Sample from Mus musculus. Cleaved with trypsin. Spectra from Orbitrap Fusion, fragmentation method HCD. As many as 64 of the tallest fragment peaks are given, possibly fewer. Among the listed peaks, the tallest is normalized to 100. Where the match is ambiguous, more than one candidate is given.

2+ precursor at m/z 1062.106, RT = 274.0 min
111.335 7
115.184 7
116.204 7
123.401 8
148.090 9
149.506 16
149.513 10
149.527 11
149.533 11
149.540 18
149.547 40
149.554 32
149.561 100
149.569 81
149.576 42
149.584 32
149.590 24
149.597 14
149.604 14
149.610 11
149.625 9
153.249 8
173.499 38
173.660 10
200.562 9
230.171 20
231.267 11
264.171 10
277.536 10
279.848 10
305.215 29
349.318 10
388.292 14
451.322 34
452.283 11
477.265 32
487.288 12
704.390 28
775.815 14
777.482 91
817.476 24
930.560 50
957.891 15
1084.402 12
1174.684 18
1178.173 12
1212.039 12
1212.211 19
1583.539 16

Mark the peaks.
451.322 = y1; 777.482 = y5; 477.265 = b2; 704.390 = b4; 817.476 = b5; 930.560 = b6; 1174.684 = b8; 305.215 = cleaved tag

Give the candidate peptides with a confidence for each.
(+304.21)-GDINLLMLGDPGTAK(+304.21) [99%]